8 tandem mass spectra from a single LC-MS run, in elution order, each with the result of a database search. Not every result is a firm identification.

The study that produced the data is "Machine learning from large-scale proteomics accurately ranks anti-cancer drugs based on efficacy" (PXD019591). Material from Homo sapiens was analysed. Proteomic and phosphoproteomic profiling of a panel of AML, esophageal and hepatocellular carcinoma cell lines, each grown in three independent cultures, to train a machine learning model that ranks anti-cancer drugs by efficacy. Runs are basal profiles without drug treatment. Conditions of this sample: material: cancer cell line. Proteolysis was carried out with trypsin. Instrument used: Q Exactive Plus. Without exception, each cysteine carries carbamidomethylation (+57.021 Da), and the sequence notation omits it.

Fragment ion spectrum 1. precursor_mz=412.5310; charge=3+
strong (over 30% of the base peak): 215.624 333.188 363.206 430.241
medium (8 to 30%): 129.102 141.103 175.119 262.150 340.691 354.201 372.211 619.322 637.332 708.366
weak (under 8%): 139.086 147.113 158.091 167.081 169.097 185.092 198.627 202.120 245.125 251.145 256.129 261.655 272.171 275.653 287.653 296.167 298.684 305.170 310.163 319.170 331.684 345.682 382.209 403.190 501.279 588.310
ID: S[Phospho]PSKPASAPASR
Probability correct: 50%
Close rivals: SPS[Phospho]KPASAPASR, 50%
The site of the modification is ambiguous.
Organism: Homo sapiens
Assigned peaks under the best match: 141.103 -> internal-PA-CO | 158.091 -> y1-NH3+ | 167.081 -> b2-H3PO4+ | 169.097 -> internal-PA | 175.119 -> y1+ | 185.092 -> internal-PS | 215.624 -> y4++ | 245.125 -> y2-NH3+ | 251.145 -> y5++ | 256.129 -> internal-PAS | 262.150 -> y2+ | 275.653 -> b6-H3PO4++ | 319.170 -> b7-H3PO4++ | 333.188 -> y3+ | 382.209 -> b4-H3PO4+ | 430.241 -> y4+ | 501.279 -> y5+ | 588.310 -> y6+ | 637.332 -> b7-H3PO4+ | 708.366 -> b8-H3PO4+

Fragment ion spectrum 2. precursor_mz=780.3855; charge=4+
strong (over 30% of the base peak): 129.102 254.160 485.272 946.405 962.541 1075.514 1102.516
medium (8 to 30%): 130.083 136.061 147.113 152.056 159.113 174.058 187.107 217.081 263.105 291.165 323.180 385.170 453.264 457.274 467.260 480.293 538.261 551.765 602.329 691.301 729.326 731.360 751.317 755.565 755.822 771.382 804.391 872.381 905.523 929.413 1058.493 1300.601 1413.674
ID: RPSCPLKEPS[Phospho]PQN[Deamidated]GNITAQGPSIQPVHK
Probability correct: 55%
Close rivals: RPSCPLKEPS[Phospho]PQNGN[Deamidated]ITAQGPSIQPVHK, 20%; RPSCPLKEPS[Phospho]PQNGNITAQGPSIQPVHK isolated at M+1, 10%
Either deamidation, or the instrument picked a heavier isotope.
Organism: Homo sapiens
Assigned peaks under the best match: 129.102 -> y1-H2O+ | 147.113 -> y1+ | 254.160 -> b2+ | 323.180 -> b3-H2O+ | 453.264 -> y8++ | 480.293 -> y4+ | 729.326 -> b12++ | 872.381 -> b15++ | 905.523 -> y8+ | 962.541 -> y9+

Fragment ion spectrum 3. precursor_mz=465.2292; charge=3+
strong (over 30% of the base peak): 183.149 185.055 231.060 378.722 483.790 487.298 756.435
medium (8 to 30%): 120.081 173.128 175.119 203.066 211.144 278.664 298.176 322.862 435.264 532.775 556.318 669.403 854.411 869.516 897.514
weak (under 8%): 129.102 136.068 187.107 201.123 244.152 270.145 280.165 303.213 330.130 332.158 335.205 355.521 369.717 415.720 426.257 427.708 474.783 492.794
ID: DDVPLSLS[Phospho]PSKR
Probability correct: 99%
Close rivals: none close
Molecular formula: C56H97N16O23P
Precursor error: +0.5 ppm
Matched intensity: 84%
Organism: Homo sapiens
Specificity: one end was not made by the enzyme
Order taken from the database: P4-L5, S6-S8, P9-S10
Assigned peaks: 173.128 -> internal-LS-CO | 175.119 -> y1+ | 183.149 -> internal-PL-CO | 201.123 -> internal-LS | 203.066 -> a2+ | 211.144 -> internal-PL | 231.060 -> b2+ | 244.152 -> y4++ | 278.664 -> y5-H3PO4++ | 280.165 -> internal-PLS-H2O | 298.176 -> internal-PLS | 303.213 -> y2+ | 330.130 -> b3+ | 335.205 -> y6-H3PO4++ | 355.521 -> y9+++ | 378.722 -> y7-H3PO4++ | 427.708 -> y7++ | 435.264 -> y8-H3PO4++ | 483.790 -> y9-H3PO4++ | 487.298 -> y4+ | 532.775 -> y9++ | 556.318 -> y5-H3PO4+ | 669.403 -> y6-H3PO4+ | 756.435 -> y7-H3PO4+ | 854.411 -> y7+ | 869.516 -> y8-H3PO4+

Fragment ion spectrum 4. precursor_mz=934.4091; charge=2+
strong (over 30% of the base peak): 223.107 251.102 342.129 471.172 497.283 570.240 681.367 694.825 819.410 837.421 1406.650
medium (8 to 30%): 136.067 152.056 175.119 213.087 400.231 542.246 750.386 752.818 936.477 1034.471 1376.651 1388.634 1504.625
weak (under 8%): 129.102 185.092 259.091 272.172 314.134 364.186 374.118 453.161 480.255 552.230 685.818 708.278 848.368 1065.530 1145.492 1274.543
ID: SYIPDEEVSS[Phospho]PSPPQR
Probability correct: 98%
Close rivals: none close
Molecular formula: C77H119N20O32P
Precursor error: -0.0 ppm
Matched intensity: 76%
Organism: Homo sapiens
Specificity: one end was not made by the enzyme
Order taken from the database: S1-Y2, P4-E7, V8-S9, P11-S12, P14-Q15
Assigned peaks: 175.119 -> y1+ | 185.092 -> internal-PS | 213.087 -> internal-PD | 223.107 -> a2+ | 251.102 -> b2+ | 259.091 -> internal-EE | 342.129 -> internal-PDE | 364.186 -> b3+ | 374.118 -> internal-DEE | 400.231 -> y3+ | 471.172 -> internal-PDEE | 480.255 -> y4-NH3+ | 497.283 -> y4+ | 570.240 -> internal-PDEEV | 681.367 -> y6+ | 750.386 -> y7-H3PO4+ | 752.818 -> y13++ | 837.421 -> y8-H3PO4+ | 848.368 -> y7+ | 1034.471 -> y9+ | 1065.530 -> y10-H3PO4+ | 1145.492 -> y10-H2O+ | 1274.543 -> y11-H2O+ | 1406.650 -> y13-H3PO4+ | 1504.625 -> y13+

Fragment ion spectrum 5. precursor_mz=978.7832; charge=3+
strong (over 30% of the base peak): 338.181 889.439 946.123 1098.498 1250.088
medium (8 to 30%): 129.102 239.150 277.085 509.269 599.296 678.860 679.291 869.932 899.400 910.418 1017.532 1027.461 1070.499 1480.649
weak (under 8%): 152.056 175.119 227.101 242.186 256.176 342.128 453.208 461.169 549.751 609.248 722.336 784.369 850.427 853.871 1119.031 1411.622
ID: VRPMDGQDQAPSES[Phospho]PELKPLPEDYR
Probability correct: 90%
Close rivals: VRPMDGQDQAPS[Phospho]ESPELKPLPEDYR, 5%
The site of the modification is ambiguous.
Molecular formula: C122H193N34O46PS
Precursor error: +0.4 ppm
Matched intensity: 86%
Organism: Homo sapiens
Specificity: one end was not made by the enzyme
Order taken from the database: V1-R2, P3-D5, G6-Q7, P11-E13, P15-L17, P19-E22
Assigned peaks under the best match: 175.119 -> y1+ | 227.101 -> internal-PE | 239.150 -> b2-NH3+ | 242.186 -> internal-LK | 256.176 -> b2+ | 338.181 -> y2+ | 342.128 -> internal-PED | 453.208 -> y3+ | 509.269 -> y8++ | 549.751 -> b10++ | 599.296 -> b5+ | 678.860 -> y11++ | 784.369 -> b7+ | 853.871 -> b16-H3PO4++ | 869.932 -> y15-H3PO4++ | 889.439 -> y7+ | 899.400 -> b8+ | 910.418 -> b17-H3PO4++ | 946.123 -> precursor-H3PO4+++ | 1017.532 -> y8+ | 1027.461 -> b9+ | 1070.499 -> a10+ | 1098.498 -> b10+ | 1250.088 -> b23-H3PO4++ | 1411.622 -> b13+ | 1480.649 -> b14-H3PO4+

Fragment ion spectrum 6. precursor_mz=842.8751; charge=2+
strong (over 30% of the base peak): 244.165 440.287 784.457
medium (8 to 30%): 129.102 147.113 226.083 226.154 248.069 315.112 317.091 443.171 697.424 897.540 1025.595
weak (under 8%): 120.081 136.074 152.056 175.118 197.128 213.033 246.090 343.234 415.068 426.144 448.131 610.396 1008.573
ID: SCS[Phospho]MNQLSSGIPVPK
Probability correct: 98%
Close rivals: none close
Molecular formula: C66H114N19O26PS2
Precursor error: -0.3 ppm
Matched intensity: 87%
Organism: Homo sapiens
Order taken from the database: S1-C2, M4-N5, G10-I11
Assigned peaks: 129.102 -> y1-H2O+ | 147.113 -> y1+ | 197.128 -> internal-PV | 226.154 -> y2-H2O+ | 244.165 -> y2+ | 246.090 -> internal-MN | 248.069 -> b2+ | 317.091 -> b3-H3PO4+ | 343.234 -> y3+ | 415.068 -> b3+ | 440.287 -> y4+ | 448.131 -> b4-H3PO4+ | 610.396 -> y6+ | 697.424 -> y7+ | 784.457 -> y8+ | 897.540 -> y9+ | 1008.573 -> y10-NH3+ | 1025.595 -> y10+

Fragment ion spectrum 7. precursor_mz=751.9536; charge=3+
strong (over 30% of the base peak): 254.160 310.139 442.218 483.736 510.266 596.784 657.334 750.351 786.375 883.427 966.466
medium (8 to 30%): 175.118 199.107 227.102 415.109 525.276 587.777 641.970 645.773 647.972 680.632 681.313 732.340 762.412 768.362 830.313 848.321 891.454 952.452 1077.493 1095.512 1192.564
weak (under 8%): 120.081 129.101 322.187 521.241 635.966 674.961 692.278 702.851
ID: RPTS[Phospho]TSSS[Phospho]PET[Phospho]PEFSTFR
Probability correct: 30%
Close rivals: RPT[Phospho]STSSS[Phospho]PET[Phospho]PEFSTFR, 15%; RPTS[Phospho]TS[Phospho]SSPET[Phospho]PEFSTFR, 10%; RPTSTS[Phospho]SS[Phospho]PET[Phospho]PEFSTFR, 10%
The site of the modification is ambiguous.
Assigned peaks under the best match: 120.081 -> imm. F | 175.118 -> y1+ | 199.107 -> internal-PT | 227.102 -> internal-PE | 254.160 -> b2+ | 322.187 -> y2+ | 442.218 -> y7++ | 483.736 -> y8-H3PO4++ | 510.266 -> y4+ | 525.276 -> b5-H3PO4+ | 596.784 -> y10-H3PO4++ | 645.773 -> y10++ | 657.334 -> y5+ | 692.278 -> b6-H2O+ | 768.362 -> y6-H2O+ | 786.375 -> y6+ | 883.427 -> y7+ | 966.466 -> y8-H3PO4+ | 1095.512 -> y9-H3PO4+ | 1192.564 -> y10-H3PO4+

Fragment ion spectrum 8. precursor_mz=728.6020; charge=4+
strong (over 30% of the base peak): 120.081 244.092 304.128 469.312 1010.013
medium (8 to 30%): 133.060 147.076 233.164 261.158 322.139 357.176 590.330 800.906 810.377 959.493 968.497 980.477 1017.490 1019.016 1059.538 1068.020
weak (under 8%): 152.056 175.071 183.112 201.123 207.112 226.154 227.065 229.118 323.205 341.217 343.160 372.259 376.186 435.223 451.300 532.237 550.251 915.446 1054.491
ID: SSFLDQVTGFLGEHGQLDGLSSS[Phospho]PPKK
Probability correct: 60%
Close rivals: SSFLDQVTGFLGEHGQLDGLS[Phospho]SSPPKK, 15%; SSFLDQVTGFLGEHGQLDGLSS[Phospho]SPPKK, 15%
The site of the modification is ambiguous.
Organism: Homo sapiens
Assigned peaks under the best match: 120.081 -> imm. F | 147.076 -> a2+ | 175.071 -> b2+ | 183.112 -> internal-VT-H2O | 201.123 -> internal-VT | 226.154 -> internal-PK | 229.118 -> internal-LD | 233.164 -> internal-FL-CO | 244.092 -> internal-DQ | 261.158 -> internal-FL | 304.128 -> b3-H2O+ | 322.139 -> b3+ | 323.205 -> internal-PPK | 343.160 -> internal-DQV | 357.176 -> internal-LDQ | 372.259 -> y3+ | 376.186 -> internal-FLD | 435.223 -> b4+ | 451.300 -> y4-H2O+ | 469.312 -> y4+ | 532.237 -> b5-H2O+ | 550.251 -> b5+ | 810.377 -> y7+ | 915.446 -> y17++ | 968.497 -> y19-H3PO4++ | 980.477 -> y9+ | 1017.490 -> y19++ | 1019.016 -> y20-H3PO4++ | 1068.020 -> y20++